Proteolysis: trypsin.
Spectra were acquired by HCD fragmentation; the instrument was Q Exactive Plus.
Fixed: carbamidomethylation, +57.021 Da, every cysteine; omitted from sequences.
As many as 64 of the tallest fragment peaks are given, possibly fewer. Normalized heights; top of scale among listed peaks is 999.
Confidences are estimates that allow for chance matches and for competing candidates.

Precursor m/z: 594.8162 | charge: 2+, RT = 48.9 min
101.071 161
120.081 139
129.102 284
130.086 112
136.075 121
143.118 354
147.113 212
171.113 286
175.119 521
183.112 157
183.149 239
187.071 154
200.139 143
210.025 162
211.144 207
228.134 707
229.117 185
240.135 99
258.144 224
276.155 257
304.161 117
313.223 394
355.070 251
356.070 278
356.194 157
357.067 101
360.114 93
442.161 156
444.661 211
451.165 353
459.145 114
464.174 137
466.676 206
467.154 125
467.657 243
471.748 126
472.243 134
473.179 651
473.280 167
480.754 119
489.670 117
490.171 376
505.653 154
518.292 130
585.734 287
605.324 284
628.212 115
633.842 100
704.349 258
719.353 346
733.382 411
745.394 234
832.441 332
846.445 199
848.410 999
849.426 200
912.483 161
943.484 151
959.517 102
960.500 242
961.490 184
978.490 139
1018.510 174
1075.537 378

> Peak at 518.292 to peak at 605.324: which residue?
With a residue mass of 87.032, serine (S) matches the gap of 87.032.

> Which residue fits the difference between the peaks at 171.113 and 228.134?
Gap 57.021: glycine (G), residue mass 57.021.

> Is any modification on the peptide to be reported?
No modifications to list.

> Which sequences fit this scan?
1. LGGIDQSTIER: confident, 99%

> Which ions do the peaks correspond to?
ion	m/z
y7	848.410
b3	228.134
y1	175.119
y6	733.382
y10	1075.537
a2	143.118
b2	171.113
y5	605.324
y8	961.490
y9	1018.510
imm(Q)	101.071
y8-H2O	943.484
a3	200.139
y8-H2O^2	472.243
y4	518.292
y2	304.161

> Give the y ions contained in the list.
y1, y2, y4, y5, y6, y7, y8, y9 and y10.